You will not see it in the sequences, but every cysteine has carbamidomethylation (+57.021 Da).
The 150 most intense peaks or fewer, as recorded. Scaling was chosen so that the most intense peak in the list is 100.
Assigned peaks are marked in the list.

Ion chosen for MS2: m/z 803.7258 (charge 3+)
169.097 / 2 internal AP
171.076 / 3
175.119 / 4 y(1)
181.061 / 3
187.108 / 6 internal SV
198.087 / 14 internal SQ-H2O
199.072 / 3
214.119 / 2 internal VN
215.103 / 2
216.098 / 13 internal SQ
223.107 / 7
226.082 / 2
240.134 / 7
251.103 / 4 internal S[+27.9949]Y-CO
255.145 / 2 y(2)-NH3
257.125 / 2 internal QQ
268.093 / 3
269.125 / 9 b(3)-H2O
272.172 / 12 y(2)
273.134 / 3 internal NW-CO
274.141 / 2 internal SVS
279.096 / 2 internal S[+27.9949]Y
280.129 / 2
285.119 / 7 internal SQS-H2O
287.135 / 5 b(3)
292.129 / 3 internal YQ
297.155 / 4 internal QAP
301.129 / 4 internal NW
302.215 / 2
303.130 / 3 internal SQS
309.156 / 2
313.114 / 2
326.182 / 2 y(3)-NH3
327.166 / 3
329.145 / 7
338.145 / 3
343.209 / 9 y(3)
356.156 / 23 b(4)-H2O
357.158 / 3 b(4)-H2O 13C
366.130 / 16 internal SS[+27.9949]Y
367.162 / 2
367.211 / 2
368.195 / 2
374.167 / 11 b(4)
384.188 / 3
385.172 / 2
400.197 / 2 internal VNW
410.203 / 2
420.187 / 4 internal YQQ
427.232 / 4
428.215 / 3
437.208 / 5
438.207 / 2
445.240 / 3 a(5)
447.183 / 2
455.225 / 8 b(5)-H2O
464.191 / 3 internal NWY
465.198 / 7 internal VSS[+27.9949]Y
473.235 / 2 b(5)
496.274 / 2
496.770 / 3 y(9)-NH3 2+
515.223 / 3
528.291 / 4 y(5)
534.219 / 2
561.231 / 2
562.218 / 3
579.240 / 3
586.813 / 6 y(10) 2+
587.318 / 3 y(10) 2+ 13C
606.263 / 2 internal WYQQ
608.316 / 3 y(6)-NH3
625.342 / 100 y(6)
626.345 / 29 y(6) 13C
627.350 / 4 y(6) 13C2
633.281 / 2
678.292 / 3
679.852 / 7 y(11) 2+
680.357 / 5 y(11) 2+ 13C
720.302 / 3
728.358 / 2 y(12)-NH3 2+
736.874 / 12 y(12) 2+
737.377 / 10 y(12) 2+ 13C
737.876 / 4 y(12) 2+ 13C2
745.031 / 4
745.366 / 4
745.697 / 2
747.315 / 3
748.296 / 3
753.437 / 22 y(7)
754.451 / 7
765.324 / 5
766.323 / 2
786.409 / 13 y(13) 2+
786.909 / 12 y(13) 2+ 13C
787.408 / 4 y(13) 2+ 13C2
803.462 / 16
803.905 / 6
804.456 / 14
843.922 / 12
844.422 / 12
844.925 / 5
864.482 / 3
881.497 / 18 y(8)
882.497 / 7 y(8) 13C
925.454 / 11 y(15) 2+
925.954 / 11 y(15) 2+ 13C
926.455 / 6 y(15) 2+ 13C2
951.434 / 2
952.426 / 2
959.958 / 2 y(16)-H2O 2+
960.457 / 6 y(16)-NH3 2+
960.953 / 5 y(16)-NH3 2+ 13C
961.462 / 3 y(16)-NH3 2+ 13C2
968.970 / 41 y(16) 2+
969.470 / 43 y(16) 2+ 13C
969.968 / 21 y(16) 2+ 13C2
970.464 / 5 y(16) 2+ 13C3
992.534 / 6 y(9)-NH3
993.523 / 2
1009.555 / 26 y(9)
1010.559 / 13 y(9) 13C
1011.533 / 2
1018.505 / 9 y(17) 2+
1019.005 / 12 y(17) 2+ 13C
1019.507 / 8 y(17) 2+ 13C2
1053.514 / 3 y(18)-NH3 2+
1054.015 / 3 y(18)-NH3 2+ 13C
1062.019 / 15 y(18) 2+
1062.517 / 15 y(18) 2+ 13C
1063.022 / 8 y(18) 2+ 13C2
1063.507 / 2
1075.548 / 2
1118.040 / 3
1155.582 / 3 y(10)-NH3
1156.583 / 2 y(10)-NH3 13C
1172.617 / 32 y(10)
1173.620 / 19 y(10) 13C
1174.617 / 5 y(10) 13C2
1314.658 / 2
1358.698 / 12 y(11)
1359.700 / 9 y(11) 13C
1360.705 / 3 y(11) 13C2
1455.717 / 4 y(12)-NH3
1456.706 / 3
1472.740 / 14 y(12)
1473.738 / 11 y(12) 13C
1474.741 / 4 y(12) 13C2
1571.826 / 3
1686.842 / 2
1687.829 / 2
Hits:
1. ASQSVSS[+27.9949]YVNWYQQKPGQAPR: 85%
Mods: formylation on S7; Error: +1.9 ppm; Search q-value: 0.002; Observed mass: 2408.156 Da; Order not fixed by the main ion series: A1-Q3, S7-Y8, G17-Q18

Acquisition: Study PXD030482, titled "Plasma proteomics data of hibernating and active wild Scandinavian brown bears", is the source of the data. The sample is from Ursus arctos arctos. Sample conditions: material: blood plasma (EDTA); extract: 50K MWCO filter permeate. Enzyme used for proteolysis: trypsin. The spectra come from Q Exactive HF, and fragmentation was by HCD.